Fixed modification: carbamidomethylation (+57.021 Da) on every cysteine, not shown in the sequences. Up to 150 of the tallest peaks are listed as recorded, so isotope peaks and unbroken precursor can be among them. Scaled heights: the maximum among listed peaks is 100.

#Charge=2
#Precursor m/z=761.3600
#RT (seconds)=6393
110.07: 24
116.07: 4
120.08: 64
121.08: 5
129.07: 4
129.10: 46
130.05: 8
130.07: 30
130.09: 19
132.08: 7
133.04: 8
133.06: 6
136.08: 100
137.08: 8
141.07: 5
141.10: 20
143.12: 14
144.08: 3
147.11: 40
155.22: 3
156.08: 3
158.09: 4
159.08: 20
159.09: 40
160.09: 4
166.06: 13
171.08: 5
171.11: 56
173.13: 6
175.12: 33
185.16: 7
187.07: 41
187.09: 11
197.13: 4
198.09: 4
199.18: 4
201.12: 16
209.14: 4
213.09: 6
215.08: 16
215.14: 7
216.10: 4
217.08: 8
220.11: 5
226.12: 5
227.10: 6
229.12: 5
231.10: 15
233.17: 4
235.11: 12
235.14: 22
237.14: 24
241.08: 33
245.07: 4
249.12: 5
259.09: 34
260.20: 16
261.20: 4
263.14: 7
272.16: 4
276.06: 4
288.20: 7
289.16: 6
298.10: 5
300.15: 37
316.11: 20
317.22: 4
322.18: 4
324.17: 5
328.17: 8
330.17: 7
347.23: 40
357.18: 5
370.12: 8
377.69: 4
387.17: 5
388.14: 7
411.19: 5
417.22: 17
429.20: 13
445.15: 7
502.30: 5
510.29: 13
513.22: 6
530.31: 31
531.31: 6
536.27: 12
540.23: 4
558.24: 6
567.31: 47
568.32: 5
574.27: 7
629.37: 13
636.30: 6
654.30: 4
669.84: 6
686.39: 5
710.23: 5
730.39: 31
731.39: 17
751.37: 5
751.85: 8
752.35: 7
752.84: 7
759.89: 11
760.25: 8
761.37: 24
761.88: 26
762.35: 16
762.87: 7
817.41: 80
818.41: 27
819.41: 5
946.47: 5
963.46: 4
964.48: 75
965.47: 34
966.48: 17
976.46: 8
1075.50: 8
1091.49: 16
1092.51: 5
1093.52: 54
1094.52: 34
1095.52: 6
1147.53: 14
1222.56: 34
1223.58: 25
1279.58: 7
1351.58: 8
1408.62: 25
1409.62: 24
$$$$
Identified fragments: immonium F = 120.08, immonium F iso1 = 121.08, y1-H2O = 129.10, y1-NH3 = 130.09, immonium Y = 136.08, immonium Y iso1 = 137.08, a2 = 143.12, y1 = 147.11, int GE-CO = 159.08, b2 = 171.11, int SL-CO = 173.13, int GE = 187.07, int SL = 201.12, int EE-CO = 231.10, int FS = 235.11, int EE-H2O = 241.08, int EE = 259.09, y2 = 260.20, y2 iso1 = 261.20, a3 = 272.16, int GEE-H2O = 298.10, b3 = 300.15, int GEE = 316.11, y3 = 347.23, y6-NH3^2 = 357.18, int EEE-H2O = 370.12, int EEE = 388.14, b4-H2O = 411.19, b4 = 429.20, int GEEE = 445.15, y4 = 510.29, b5-H2O = 540.23, b5 = 558.24, y5 = 567.31, y5 iso1 = 568.32, precursor-NH3^2 = 752.84, y7 = 817.41, y7 iso1 = 818.41, y7 iso2 = 819.41, y8-H2O = 946.47, y8 = 964.48, y8 iso1 = 965.47, y8 iso2 = 966.48, y9-H2O = 1075.50, y9 = 1093.52, y9 iso1 = 1094.52, y9 iso2 = 1095.52, y10 = 1222.56, y12 = 1408.62, y12 iso1 = 1409.62
Potential peptides: {"LGEEEFSYGYSLK": 0.99}
Modifications: none
Elemental formula: C70H100N14O24
Mass error: +1.3 ppm
Species: Homo sapiens
Precursor neutral mass: 1520.705 Da

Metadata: Sample species: Homo sapiens. The sample: material: peripheral blood mononuclear cell nuclear extract; treatment: none (nuclear proteome); extract: nuclear extract, FASP digest; method: label-free, SAX fractionation; fraction: SAX pH 3. The spectra were recorded with HCD fragmentation.